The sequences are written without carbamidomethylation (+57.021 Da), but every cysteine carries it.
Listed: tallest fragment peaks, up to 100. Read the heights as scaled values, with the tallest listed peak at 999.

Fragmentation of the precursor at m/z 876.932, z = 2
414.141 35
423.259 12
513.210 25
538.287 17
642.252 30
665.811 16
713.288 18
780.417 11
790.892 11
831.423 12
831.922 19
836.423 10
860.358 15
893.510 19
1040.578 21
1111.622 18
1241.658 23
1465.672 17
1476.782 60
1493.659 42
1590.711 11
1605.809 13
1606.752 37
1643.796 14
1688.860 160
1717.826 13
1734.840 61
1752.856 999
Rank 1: M(+15.99)EHVEAFINKDYLK, probability 0.99
Formula: C79H121N19O24S
Monoisotopic mass: 1751.8553 Da
Bonds covered: 12 of 13
Order taken from the database: N9-K10
Marked peaks: y3+ 423.26, y4+ 538.29, y6+ 780.42, y7+ 893.51, y8+ 1040.58, y9+ 1111.62, y12+ 1476.78, y13+ 1605.81, b3+ 414.14, b4+ 513.21, b5+ 642.25, b6+ 713.29, b7+ 860.36, b11++ 665.81, b12+ 1493.66, b13+ 1606.75, a12+ 1465.67, precursor+ 1752.86

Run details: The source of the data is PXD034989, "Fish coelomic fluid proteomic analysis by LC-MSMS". Enzyme: trypsin. Spectra were acquired on timsTOF Pro.